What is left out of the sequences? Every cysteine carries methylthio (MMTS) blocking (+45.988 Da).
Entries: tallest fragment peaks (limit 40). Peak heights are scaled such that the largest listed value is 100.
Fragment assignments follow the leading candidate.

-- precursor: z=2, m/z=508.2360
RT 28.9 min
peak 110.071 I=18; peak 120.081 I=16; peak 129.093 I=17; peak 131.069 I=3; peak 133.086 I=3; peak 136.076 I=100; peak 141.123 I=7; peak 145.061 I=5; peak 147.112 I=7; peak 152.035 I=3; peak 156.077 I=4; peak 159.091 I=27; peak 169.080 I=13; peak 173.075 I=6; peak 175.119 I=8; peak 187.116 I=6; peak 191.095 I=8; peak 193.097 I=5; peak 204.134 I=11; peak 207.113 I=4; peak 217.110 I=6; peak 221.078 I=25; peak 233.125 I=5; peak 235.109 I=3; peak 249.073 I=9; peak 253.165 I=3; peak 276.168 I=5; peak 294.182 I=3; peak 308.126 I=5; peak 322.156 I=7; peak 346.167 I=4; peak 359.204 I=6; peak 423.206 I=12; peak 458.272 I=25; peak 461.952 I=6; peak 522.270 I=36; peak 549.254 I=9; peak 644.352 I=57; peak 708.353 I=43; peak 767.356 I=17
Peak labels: {"175.12": "y1", "276.17": "y2", "423.21": "y3", "522.27": "y4", "708.35": "y5", "145.06": "b2", "308.13": "b3", "359.20": "y3-CH4SO", "458.27": "y4-CH4SO", "644.35": "y5-CH4SO", "346.17": "y5-NH3^2", "136.08": "immonium Y", "159.09": "immonium W"}
Ranking:
1. SGYWVM[Oxidation]TR (prob. 0.99)
Molecular formula: C45H66N12O13S | Precursor mass error: -1.8 ppm | Share of listed intensity explained: 60% | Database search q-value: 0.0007 | Source protein: Lectin-like protein At1g53070 (At1g53070, Q9LNN2) | Stretches of unproven order: S1-G2

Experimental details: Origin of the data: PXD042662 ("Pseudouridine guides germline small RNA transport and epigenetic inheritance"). Material from Arabidopsis thaliana was analysed. Conditions of this sample: extract: anti-GFP immunoprecipitation. Digestion protease: trypsin. The spectra were recorded on Orbitrap Exploris 480.